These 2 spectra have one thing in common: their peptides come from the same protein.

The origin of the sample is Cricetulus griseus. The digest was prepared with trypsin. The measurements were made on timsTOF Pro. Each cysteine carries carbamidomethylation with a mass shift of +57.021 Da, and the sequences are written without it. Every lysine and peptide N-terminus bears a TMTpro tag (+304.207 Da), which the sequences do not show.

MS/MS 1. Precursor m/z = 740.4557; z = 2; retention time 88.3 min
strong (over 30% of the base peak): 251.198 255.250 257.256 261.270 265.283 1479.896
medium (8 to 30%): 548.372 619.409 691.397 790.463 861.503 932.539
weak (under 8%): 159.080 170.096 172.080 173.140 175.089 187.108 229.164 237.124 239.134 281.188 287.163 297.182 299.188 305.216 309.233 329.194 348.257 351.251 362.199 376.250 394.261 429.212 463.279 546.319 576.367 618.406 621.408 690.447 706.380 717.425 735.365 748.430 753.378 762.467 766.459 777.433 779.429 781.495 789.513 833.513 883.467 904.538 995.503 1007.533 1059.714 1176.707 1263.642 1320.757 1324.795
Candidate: ASLDVAAPK
Confidence in the match: 0.99
Assigned peaks: 305.216 = whole tag, 348.257 = a1+, 376.250 = b1+, 463.279 = b2+, 548.372 = y2+, 576.367 = b3+, 619.409 = y3+, 690.447 = y4+, 691.397 = b4+, 762.467 = a5+, 789.513 = y5+, 790.463 = b5+, 861.503 = b6+, 904.538 = y6+, 932.539 = b7+, 1479.896 = precursor+

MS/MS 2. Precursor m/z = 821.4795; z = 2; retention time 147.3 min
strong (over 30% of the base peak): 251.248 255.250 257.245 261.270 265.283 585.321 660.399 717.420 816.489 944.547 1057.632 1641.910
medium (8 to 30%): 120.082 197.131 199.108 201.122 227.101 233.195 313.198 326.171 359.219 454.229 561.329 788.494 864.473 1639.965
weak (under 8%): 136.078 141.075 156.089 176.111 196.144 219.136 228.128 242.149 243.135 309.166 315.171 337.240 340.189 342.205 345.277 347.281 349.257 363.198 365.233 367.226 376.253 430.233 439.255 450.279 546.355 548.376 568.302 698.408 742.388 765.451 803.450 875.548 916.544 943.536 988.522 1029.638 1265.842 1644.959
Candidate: AGQVGVQLPEVQL
Confidence in the match: 0.99
Assigned peaks: 242.149 = y2-H2O+, 243.135 = y2-NH3+, 326.171 = int(PEV), 340.189 = int(LPE), 342.205 = y3-NH3+, 376.253 = b1+, 439.255 = int(LPEV), 454.229 = int(PEVQ), 561.329 = b3+, 568.302 = y5-NH3+, 585.321 = y5+, 660.399 = b4+, 698.408 = y6+, 717.420 = b5+, 788.494 = a6+, 816.489 = b6+, 944.547 = b7+, 1029.638 = a8+, 1057.632 = b8+

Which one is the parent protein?
Protein AHNAK2 isoform X2 (Ahnak2, A0A9J7FZR3).